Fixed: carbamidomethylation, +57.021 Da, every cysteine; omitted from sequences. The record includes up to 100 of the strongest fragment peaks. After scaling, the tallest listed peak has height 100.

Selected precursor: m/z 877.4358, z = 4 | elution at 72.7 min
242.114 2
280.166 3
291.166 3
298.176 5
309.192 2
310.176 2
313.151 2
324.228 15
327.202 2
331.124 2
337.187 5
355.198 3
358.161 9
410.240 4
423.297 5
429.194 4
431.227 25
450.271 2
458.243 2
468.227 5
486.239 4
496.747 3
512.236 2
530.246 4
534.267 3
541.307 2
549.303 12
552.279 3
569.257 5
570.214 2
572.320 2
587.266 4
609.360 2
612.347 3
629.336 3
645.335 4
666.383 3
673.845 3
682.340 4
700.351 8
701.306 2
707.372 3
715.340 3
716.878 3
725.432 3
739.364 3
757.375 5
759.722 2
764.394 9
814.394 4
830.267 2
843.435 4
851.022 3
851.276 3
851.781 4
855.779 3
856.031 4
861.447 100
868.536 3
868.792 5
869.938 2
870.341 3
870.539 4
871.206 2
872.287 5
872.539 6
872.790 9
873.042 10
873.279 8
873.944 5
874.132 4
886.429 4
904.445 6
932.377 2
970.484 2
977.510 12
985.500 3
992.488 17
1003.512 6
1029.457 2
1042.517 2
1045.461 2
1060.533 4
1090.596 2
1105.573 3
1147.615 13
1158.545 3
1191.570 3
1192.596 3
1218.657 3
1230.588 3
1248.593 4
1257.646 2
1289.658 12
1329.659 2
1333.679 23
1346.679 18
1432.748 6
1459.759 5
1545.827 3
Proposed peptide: DLEATGLGFVGMGVSGGEEGALLGPSLMPGGTPAAYK
Reliability: firm, 99%
Modified residues: none
Calculated monoisotopic mass: 3505.7109 Da
Precursor error: +0.9 ppm
Intensity explained: 57%
Cleavages seen: 22 of 36
From protein: 6-phosphogluconate dehydrogenase, decarboxylating (gnd, P52208)
Protein positions: 122-158
Peak annotations:
internal-GPS 242.114
internal-PSL-18 280.166
internal-PSL 298.176
y2 310.176
internal-PGGT 313.151
internal-SGGE 331.124
internal-LGPS 355.198
b3 358.161
b4 429.194
y9^2 431.227
y10^2 496.747
b5-18 512.236
b5 530.246
y5 549.303
b6-18 569.257
b6 587.266
y13^2 645.335
y14^2 673.845
b7-18 682.340
b7 700.351
y7 707.372
b8-18 739.364
b8 757.375
y8 764.394
y9-18 843.435
y9 861.447
b9-18 886.429
b9 904.445
b10-18 985.500
y10 992.488
b10 1003.512
b11-18 1042.517
b11 1060.533
y11 1105.573
b12 1191.570
y12 1192.596
b13-18 1230.588
b13 1248.593
y13 1289.658
b14-18 1329.659
y14 1346.679
y15 1459.759

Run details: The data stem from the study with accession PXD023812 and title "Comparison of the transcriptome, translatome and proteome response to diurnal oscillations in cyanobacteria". Sample origin: Synechocystis sp. PCC 6803 substr. GT-I. Proteolytic enzyme: trypsin. Instrument = Q Exactive HF; fragmentation = HCD.